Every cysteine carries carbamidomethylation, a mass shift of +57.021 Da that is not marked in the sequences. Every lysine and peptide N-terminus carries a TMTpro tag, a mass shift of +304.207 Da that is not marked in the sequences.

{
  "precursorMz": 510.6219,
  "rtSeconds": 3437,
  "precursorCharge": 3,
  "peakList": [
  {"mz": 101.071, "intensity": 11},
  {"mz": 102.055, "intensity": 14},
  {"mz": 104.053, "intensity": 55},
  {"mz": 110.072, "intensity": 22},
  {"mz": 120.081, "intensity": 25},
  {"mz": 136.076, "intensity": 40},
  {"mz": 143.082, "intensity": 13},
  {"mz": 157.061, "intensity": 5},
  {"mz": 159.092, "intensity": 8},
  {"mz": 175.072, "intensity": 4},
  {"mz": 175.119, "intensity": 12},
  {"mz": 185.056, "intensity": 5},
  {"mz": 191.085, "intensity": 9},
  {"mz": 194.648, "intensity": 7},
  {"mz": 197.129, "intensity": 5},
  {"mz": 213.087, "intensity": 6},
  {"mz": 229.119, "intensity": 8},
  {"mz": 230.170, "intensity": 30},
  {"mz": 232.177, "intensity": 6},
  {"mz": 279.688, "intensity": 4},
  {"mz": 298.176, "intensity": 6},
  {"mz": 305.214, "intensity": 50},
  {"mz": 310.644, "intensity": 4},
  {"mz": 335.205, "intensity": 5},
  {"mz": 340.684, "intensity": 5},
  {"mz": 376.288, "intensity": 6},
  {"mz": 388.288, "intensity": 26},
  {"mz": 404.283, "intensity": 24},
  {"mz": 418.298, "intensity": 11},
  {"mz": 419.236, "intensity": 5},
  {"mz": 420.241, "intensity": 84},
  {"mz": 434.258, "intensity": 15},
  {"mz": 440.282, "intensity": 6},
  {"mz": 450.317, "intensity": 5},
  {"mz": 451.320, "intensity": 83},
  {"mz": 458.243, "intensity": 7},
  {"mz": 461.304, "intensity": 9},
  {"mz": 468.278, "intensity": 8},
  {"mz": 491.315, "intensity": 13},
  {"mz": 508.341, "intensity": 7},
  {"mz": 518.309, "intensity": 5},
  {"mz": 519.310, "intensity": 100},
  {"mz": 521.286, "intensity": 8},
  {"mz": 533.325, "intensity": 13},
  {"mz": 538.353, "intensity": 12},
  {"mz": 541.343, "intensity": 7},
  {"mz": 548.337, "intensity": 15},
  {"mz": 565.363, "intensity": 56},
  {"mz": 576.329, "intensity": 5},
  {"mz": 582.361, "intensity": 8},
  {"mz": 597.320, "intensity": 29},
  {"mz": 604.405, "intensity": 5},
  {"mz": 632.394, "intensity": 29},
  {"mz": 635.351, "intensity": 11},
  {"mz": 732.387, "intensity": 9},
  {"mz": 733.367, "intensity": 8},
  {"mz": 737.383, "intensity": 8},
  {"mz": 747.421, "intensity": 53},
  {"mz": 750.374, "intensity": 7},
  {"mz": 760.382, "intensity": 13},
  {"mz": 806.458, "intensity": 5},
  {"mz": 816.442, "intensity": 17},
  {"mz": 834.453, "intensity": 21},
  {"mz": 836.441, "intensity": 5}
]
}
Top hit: DVLDSMNK (0.99)
Mods: only the fixed ones
Theoretical neutral mass: 1528.8416 Da
Precursor mass error: +1.5 ppm
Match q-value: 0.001
Observed mass: 1528.844 Da
Stretches of unproven order: none
Peak annotations: imm. M at 104.05, internal LD at 229.12, whole tag at 305.21, b1 at 420.24, y1 at 451.32, a2 at 491.32, b2 at 519.31, y2-NH3 at 548.34, y2 at 565.36, a3 at 604.41, b3 at 632.39, b4 at 747.42, a5 at 806.46, b5-H2O at 816.44, b5 at 834.45

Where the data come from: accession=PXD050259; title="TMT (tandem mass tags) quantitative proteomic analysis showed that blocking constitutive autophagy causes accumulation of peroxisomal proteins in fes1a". The specimen is from Arabidopsis thaliana. Conditions of this sample: material: seedlings; medium: MS solid medium. The protease used was trypsin. Instrument: Q Exactive HF; fragmentation: HCD.